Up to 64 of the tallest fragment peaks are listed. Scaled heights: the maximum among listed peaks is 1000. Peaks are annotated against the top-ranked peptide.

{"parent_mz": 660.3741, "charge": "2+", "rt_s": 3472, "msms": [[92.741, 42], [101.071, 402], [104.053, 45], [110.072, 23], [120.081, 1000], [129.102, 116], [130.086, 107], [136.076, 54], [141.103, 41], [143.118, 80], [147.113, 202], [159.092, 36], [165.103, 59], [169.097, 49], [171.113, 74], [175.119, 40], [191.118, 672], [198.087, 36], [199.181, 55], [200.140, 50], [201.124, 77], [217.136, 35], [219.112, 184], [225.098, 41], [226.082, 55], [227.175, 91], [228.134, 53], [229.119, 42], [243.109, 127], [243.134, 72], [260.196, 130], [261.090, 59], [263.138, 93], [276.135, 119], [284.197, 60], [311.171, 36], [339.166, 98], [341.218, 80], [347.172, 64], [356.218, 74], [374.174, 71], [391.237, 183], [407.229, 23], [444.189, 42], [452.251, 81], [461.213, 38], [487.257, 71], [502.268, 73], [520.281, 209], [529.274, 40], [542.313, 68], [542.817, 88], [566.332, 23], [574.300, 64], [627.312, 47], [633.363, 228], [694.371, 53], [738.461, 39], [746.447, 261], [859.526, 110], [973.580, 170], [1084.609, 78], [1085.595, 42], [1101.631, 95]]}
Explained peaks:
147.113: y1 +K
260.196: y2 +L
391.237: y3 +M
520.281: y4 +E
633.363: y5 +I
746.447: y6 +L
859.526: y7 +L
973.580: y8 +N
1101.631: y9 +Q
219.112: b2 +AF
347.172: b3 +Q
461.213: b4 +N
574.300: b5 +L
129.102: y1-H2O
130.086: y1-NH3
502.268: y4-H2O
1084.609: y9-NH3
542.313: y9-H2O²⁺
444.189: b4-NH3
191.118: a2
199.181: int(LL-CO)
200.140: int(NL-CO)
227.175: int(LL)
228.134: int(NL)
243.109: int(QN)
243.134: int(IE)
261.090: int(EM)
276.135: int(FQ)
341.218: int(NLL)
356.218: int(LIE)
374.174: int(IEM)
487.257: int(LIEM)
101.071: Q immonium
104.053: M immonium
120.081: F immonium
542.817: y9-H2O²⁺ 13C
Peptide: AFQNLLIEMLK [0.99]
Monoisotopic mass: 1318.7319 Da; Backbone bonds with an ion: 9 of 10; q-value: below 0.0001; Protein: Trifunctional NAD biosynthesis/regulator protein NadR (nadR, A0A2T9QDY8); Residues: 367-377; Taxon: Salmonella enterica; Neutral mass: 1318.734 Da

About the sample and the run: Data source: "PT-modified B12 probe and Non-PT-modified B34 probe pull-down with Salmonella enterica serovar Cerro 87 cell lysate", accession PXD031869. The sample material stems from Salmonella enterica subsp. enterica serovar Cerro. Streptavidin bead pull-down with biotinylated DNA probes, SDS-PAGE, in-gel trypsin digestion, Strata X desalting, nano-LC C18 (44 min gradient), Q Exactive HCD MS/MS, Mascot search. Recorded for this sample: strain: Cerro 87; material: cell lysate pull-down; medium: LB; treatment: PT-modified DNA probe B12 pull-down. Peptides were produced with trypsin as the protease. Spectra were acquired on Q Exactive.